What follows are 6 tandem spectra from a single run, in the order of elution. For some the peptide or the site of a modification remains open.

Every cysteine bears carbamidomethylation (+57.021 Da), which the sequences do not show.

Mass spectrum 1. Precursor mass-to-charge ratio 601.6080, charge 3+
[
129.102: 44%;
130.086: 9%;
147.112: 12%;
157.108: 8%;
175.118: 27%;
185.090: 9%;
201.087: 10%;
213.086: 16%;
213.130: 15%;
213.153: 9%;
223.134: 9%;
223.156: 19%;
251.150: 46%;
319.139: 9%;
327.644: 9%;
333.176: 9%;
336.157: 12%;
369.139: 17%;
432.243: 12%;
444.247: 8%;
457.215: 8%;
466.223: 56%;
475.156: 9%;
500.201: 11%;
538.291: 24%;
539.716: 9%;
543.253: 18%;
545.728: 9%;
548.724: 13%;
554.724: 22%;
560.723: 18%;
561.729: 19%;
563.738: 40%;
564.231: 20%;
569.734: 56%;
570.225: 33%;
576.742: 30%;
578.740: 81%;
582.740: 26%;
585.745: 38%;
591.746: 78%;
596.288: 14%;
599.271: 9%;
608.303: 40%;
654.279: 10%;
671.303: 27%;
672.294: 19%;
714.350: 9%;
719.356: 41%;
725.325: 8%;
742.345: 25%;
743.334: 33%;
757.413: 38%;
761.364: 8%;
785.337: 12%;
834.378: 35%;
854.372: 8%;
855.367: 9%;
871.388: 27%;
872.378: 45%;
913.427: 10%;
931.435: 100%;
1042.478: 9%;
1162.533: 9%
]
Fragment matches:
147.112 → y1
333.176 → y3
432.243 → y4
719.356 → y7
834.378 → y8
931.435 → y9
466.223 → y9^2
543.253 → b4
672.294 → b5
743.334 → b6
872.378 → b7
129.102 → y1-H2O
130.086 → y1-NH3
913.427 → y9-H2O
457.215 → y9-H2O^2
1042.478 → y10-H2O
654.279 → b5-H2O
327.644 → b5-H2O^2
725.325 → b6-H2O
854.372 → b7-H2O
500.201 → int. PDGTE
855.367 → b7-H2O iso1
Best hit: QREEQ[+0.9840]AEPDGTEVADK
Probability correct: 0.50
Not ruled out: QREEQAEPDGTEVADK isolated at M+1 [0.40]; Q[+0.9840]REEQAEPDGTEVADK [0.10]

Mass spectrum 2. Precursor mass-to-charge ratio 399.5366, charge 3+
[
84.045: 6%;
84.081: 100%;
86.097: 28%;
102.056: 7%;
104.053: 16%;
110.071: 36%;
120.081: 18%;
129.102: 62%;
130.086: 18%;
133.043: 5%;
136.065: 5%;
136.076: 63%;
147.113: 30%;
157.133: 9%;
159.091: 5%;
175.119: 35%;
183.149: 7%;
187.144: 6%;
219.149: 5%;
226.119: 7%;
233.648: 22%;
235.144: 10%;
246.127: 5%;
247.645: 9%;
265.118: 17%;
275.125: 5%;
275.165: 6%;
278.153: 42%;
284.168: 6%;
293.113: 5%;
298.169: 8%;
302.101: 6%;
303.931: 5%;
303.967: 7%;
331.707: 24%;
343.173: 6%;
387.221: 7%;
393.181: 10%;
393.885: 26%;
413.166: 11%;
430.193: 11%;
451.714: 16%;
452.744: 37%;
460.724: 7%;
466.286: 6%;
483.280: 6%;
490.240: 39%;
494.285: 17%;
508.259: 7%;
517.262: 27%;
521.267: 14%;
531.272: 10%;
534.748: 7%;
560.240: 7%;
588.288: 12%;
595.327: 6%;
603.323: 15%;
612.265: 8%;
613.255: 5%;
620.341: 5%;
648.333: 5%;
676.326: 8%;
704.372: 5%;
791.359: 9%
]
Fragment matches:
147.113 → y1
278.153 → y2
393.181 → y3
521.267 → y4
620.341 → y5
534.748 → y9^2
430.193 → b4
676.326 → b6
129.102 → y1-H2O
130.086 → y1-NH3
603.323 → y5-NH3
413.166 → b4-NH3
560.240 → b5-NH3
451.714 → b8-NH3^2
648.333 → a6
84.045 → Imm-E-H2O
84.081 → Imm-K-NH3
102.056 → Imm-E
104.053 → Imm-M
120.081 → Imm-F
Best hit: KGEDFVKN[+0.9840]MK
Probability correct: 0.99

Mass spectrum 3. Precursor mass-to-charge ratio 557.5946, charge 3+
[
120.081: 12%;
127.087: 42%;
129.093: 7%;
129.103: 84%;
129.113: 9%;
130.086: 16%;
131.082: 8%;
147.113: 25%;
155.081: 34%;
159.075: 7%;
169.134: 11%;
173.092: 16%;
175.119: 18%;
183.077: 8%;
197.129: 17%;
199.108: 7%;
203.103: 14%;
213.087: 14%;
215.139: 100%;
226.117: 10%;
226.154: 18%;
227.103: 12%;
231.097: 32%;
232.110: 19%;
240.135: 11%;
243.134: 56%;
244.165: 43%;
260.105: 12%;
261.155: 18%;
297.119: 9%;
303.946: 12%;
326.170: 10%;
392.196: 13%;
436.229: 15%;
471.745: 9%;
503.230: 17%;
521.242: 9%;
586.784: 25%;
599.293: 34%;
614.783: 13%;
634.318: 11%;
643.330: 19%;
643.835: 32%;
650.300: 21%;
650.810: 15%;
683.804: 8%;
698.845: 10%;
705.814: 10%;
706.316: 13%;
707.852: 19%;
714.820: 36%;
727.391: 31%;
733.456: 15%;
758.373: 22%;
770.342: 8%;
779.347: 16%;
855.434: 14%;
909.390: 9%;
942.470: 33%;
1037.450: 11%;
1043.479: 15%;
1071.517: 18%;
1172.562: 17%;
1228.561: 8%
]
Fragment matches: no assignments
Best hit: no peptide assigned

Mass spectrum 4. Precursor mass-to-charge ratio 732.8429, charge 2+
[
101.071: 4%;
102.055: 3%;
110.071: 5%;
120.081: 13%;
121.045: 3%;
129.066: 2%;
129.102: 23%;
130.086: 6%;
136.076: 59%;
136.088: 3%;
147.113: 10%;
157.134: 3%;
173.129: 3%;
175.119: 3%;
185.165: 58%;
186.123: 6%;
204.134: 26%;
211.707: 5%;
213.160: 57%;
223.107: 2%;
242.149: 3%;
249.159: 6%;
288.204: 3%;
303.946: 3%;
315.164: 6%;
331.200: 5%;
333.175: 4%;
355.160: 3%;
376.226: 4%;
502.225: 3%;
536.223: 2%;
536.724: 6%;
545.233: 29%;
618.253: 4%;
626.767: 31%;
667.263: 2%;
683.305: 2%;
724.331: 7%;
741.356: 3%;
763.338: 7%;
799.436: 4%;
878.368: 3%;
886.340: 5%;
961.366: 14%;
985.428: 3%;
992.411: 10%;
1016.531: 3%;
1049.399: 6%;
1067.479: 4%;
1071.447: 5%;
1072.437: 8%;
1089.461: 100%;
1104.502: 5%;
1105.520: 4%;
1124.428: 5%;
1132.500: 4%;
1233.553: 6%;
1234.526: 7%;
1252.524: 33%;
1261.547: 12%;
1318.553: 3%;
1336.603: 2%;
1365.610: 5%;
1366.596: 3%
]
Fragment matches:
147.113 → y1
204.134 → y2
333.175 → y3
741.356 → y6
878.368 → y7
992.411 → y8
1089.461 → y9
545.233 → y9^2
1252.524 → y10
626.767 → y10^2
1365.610 → y11
683.305 → y11^2
213.160 → b2
376.226 → b3
724.331 → b6
985.428 → b8
1132.500 → b9
1261.547 → b10
1318.553 → b11
129.102 → y1-H2O
130.086 → y1-NH3
186.123 → y2-H2O
315.164 → y3-H2O
1071.447 → y9-H2O
1072.437 → y9-NH3
536.223 → y9-H2O^2
536.724 → y9-NH3^2
1234.526 → y10-H2O
618.253 → y10-NH3^2
185.165 → a2
1233.553 → a10
102.055 → Imm-E
120.081 → Imm-F
136.076 → Imm-Y
Best hit: VLYPNDNFFEGK plus a sodium ion in place of a proton (+21.982 Da), site not determined
Probability correct: 0.90

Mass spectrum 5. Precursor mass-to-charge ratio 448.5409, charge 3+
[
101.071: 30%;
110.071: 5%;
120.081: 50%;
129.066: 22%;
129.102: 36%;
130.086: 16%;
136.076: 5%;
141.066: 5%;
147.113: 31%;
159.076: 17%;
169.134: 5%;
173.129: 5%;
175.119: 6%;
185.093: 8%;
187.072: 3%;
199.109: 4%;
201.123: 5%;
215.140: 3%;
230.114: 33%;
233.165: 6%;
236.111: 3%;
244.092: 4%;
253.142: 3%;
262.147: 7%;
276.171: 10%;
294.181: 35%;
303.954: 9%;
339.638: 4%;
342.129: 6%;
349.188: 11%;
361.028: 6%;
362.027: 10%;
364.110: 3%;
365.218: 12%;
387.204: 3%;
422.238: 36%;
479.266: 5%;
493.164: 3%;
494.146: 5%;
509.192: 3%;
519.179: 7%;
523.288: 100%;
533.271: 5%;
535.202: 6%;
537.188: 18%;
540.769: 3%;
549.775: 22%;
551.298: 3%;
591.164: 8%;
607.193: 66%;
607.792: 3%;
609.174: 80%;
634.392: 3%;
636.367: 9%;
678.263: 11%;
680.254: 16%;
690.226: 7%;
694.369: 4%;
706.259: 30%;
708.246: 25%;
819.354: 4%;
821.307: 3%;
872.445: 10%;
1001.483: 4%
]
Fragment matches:
147.113 → y1
294.181 → y2
365.218 → y3
422.238 → y4
523.288 → y5
262.147 → y5^2
636.367 → y6
129.066 → b2
244.092 → b3
494.146 → b5
609.174 → b6
708.246 → b7
129.102 → y1-H2O
130.086 → y1-NH3
276.171 → y2-H2O
253.142 → y5-H2O^2
591.164 → b6-H2O
690.226 → b7-H2O
101.071 → a2
141.066 → int. TG-H2O
159.076 → int. TG
187.072 → int. AD
215.140 → int. IT
230.114 → int. TGA
120.081 → Imm-F
Best hit: GADPEDVITGAFK and an aluminium ion in place of three protons (+23.958 Da), position not fixed by the fragments
Probability correct: 0.90

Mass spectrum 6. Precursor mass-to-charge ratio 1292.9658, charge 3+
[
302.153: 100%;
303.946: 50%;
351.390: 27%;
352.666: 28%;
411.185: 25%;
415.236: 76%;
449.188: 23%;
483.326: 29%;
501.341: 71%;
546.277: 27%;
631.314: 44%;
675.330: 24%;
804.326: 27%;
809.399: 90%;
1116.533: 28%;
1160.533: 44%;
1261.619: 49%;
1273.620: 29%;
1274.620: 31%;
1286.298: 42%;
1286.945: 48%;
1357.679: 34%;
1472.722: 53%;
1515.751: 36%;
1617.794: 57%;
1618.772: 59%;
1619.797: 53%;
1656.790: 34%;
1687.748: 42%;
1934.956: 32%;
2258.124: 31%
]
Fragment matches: no assignments
Best hit: unassigned

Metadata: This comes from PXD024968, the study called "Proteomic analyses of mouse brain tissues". The sample analysed here came from Mus musculus. Digest: trypsin. Precursors were fragmented using HCD; instrument: Q Exactive HF.